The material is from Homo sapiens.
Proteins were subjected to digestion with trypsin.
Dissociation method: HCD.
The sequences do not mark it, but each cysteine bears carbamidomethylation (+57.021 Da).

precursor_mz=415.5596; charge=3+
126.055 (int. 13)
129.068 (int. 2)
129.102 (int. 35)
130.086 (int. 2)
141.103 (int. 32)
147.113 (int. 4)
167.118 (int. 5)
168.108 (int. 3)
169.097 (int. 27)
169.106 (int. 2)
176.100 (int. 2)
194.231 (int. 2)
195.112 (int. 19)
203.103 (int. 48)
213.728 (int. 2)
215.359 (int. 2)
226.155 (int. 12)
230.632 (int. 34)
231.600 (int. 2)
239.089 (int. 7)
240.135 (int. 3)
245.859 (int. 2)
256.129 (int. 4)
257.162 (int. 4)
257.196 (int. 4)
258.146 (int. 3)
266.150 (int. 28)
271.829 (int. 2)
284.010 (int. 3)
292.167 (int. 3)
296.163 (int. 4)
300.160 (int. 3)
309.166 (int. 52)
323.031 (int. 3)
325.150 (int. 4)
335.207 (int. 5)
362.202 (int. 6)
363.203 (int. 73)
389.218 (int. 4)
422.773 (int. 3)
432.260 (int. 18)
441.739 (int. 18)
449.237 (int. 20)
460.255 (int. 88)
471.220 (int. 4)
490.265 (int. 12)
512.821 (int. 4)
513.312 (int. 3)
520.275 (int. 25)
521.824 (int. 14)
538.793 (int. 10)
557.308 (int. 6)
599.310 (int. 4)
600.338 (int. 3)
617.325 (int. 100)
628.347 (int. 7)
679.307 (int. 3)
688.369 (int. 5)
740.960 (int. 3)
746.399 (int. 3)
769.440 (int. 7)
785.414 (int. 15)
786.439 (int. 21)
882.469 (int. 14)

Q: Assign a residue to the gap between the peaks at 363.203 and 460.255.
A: The residue mass of proline (P) is 97.053, which matches the gap of 97.052.

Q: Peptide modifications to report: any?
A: No, none.

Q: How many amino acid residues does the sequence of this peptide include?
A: Length: 13 residues.

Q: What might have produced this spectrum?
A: APPPPPAPASSQK (high)

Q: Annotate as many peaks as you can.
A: y1 (147.113), y3 (362.202), y4 (449.237), y5 (520.275), y6 (617.325), y6^2 (309.166), y7 (688.369), y8 (785.414), y9 (882.469), y9^2 (441.739), y10^2 (490.265), y11^2 (538.793), b2 (169.097), b3 (266.150), b4 (363.203), b5 (460.255), b6 (557.308), b7 (628.347), y1-18 (129.102), y1-17 (130.086), y2-18 (257.162), y2-17 (258.146), y6-18 (599.310), y6-18^2 (300.160), a2 (141.103), a4 (335.207), a5 (432.260), internal PP-28 (167.118), internal PP (195.112), internal APA (240.135), internal PAS (256.129), internal PPP (292.167), internal PPPP (389.218), internal PASSQ (471.220)

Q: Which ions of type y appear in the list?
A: y1, y3, y4, y5, y6, y7, y8, y9, y10 and y11.

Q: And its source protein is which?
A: Ataxin-7-like protein 2 (ATXN7L2, Q5T6C5), residues 113 to 125.